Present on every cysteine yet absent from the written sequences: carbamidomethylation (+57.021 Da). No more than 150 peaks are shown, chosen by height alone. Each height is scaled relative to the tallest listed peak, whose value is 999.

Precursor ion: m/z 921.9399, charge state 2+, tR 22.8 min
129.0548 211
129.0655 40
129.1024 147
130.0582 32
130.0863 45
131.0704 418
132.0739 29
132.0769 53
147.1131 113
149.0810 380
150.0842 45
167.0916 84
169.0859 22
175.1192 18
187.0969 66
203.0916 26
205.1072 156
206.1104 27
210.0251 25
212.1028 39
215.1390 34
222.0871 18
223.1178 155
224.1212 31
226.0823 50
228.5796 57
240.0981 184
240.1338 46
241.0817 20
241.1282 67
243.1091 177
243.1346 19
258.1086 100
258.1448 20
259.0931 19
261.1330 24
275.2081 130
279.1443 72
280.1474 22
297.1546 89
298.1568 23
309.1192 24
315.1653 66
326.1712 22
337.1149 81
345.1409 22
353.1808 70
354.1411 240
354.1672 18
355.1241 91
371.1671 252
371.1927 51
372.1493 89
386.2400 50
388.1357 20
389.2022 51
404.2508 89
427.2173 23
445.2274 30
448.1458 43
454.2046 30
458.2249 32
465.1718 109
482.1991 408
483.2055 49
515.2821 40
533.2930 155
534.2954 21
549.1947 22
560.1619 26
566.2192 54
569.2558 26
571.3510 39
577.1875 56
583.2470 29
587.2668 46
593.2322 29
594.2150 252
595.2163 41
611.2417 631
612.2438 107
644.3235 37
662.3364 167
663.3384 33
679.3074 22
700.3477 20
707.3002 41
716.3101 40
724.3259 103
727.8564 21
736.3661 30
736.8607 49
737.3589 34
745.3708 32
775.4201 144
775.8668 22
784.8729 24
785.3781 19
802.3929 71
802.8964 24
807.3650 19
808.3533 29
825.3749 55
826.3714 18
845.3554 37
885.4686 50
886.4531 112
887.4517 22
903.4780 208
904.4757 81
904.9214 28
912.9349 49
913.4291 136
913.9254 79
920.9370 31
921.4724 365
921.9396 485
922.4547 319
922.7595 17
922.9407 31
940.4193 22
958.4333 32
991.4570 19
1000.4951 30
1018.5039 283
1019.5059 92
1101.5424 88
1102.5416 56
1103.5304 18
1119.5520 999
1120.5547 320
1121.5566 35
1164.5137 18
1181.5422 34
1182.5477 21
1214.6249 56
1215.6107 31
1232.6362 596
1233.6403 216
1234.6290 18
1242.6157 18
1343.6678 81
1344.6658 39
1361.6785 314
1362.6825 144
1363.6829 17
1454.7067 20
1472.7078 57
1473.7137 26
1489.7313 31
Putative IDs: {"[-17.0265]-QQNQEITDQLEEEKK": 0.99}
Mods: cyclisation to pyroglutamate on the N-terminus; Theoretical neutral mass: 1841.8643 Da; Share of listed intensity explained: 71%; Cleavages seen: 13 of 14; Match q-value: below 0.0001; Observed mass: 1841.865 Da
Assignments:
y1: 147.11
y2: 275.21
y3: 404.25
y4: 533.29
y5: 662.34
y6: 775.42
y7: 903.48
y8: 1018.50
y9: 1119.55
y10: 1232.64
y11: 1361.68
y12: 1489.73
y12^2+: 745.37
y13^2+: 802.39
b2: 240.10
b3: 354.14
b4: 482.20
b5: 611.24
b6: 724.33
b7: 825.37
b10: 1181.54
y1-18: 129.10
y1-17: 130.09
y3-18: 386.24
y4-18: 515.28
y5-18: 644.32
y7-18: 885.47
y7-17: 886.45
y8-18: 1000.50
y9-18: 1101.54
y10-18: 1214.62
y10-17: 1215.61
y11-18: 1343.67
y12-17: 1472.71
y12-18^2+: 736.37
y12-17^2+: 736.86
b2-18: 222.09
b3-17: 337.11
b4-17: 465.17
b5-18: 593.23
b5-17: 594.22
b6-17: 707.30
b7-18: 807.37
b7-17: 808.35
b10-17: 1164.51
a2: 212.10
a4: 454.20
a5: 583.25
precursor-18^2+: 912.93
precursor-17^2+: 913.43
precursor^2+: 921.94
IT internal: 215.14
EK-18 internal: 240.13
EE-18 internal: 241.08
QN internal: 243.11
EI internal: 243.13
QE internal: 258.11
EK internal: 258.14
EE internal: 259.09
TDQ internal: 345.14
QEI-18 internal: 353.18
QNQ internal: 371.17
QEI internal: 371.19
NQE internal: 372.15
EEE internal: 388.14
ITDQ internal: 458.22
b4 isotope: 483.21
y4 isotope: 534.30
b5-17 isotope: 595.22
b5 isotope: 612.24
y5 isotope: 663.34
y12-17^2+ isotope: 737.36
y13^2+ isotope: 802.90
b7 isotope: 826.37
y7-17 isotope: 887.45
y7 isotope: 904.48
precursor-17^2+ isotope: 913.93
y8 isotope: 1019.51
y9-18 isotope: 1102.54
y9 isotope: 1120.55
y9 2nd isotope: 1121.56
b10 isotope: 1182.55
y10 isotope: 1233.64
y11-18 isotope: 1344.67
y11 isotope: 1362.68
y11 2nd isotope: 1363.68
y12-17 isotope: 1473.71

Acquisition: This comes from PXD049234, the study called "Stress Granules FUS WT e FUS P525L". The sample was obtained from Homo sapiens. Recorded for this sample: material: stress granule immunoprecipitate; genotype: FUS wild type; treatment: anti-GFP pull-down (GFP-G3BP1); stress: sodium arsenite 0.5 mM. Digestion protease: trypsin. Instrument = Orbitrap Exploris 480; fragmentation = HCD.